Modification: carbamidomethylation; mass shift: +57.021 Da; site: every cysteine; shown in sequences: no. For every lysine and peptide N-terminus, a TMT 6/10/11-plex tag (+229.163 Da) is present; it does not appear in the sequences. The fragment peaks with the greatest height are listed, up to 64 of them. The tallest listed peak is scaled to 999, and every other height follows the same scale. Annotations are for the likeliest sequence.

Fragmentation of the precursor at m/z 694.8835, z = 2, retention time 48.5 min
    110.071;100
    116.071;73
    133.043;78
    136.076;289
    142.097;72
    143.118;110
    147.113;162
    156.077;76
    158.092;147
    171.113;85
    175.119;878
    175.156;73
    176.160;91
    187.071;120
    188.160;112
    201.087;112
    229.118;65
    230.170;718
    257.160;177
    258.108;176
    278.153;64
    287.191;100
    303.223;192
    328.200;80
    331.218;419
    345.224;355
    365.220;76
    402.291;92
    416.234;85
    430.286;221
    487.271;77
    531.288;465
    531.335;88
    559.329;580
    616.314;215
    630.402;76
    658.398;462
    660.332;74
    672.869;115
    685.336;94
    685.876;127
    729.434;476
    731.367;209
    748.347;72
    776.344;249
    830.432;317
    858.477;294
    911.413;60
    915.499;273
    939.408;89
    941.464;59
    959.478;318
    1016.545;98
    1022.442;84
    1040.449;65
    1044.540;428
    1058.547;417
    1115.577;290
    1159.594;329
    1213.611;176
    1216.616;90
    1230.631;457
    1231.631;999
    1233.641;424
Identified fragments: [(175.119, "y1"), (230.170, "tag ion"), (559.329, "b3"), (729.434, "b5"), (531.288, "y5"), (658.398, "b4"), (1044.540, "b8"), (331.218, "b1"), (1058.547, "y10"), (345.224, "y3"), (959.478, "y9"), (830.432, "y8"), (858.477, "b6"), (1115.577, "b9"), (915.499, "b7"), (430.286, "b2"), (731.367, "y7"), (303.223, "a1"), (257.160, "y2-NH3"), (258.108, "internal-AEG"), (158.092, "y1-NH3"), (685.876, "prec-H2O++"), (187.071, "internal-EG"), (201.087, "internal-AE"), (143.118, "internal-VA-CO"), (1016.545, "a8"), (402.291, "a2"), (531.335, "a3"), (171.113, "internal-VA"), (328.200, "y3-NH3"), (630.402, "a4"), (660.332, "y6"), (229.118, "internal-VE"), (941.464, "y9-H2O")]
Rank 1: TVEVAEGEAVR - very high, 99%
PTMs: only the fixed ones
Monoisotopic mass: 1387.7510 Da
Mass error: +1.0 ppm
Explained intensity: 64%
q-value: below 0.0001
Source protein: Protein LYRIC (MTDH, Q86UE4)
Observed mass: 1387.752 Da

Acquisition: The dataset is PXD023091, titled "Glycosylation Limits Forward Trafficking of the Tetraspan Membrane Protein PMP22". Organism of origin: Homo sapiens. Sample details: strain: HEK293; material: cell lysate; treatment: anti-myc co-immunoprecipitation (PMP22 bait); extract: anti-myc immunoprecipitate; method: TMT 6-plex, MudPIT LC-MS/MS. Protein cleavage by trypsin. Spectra were acquired by HCD fragmentation.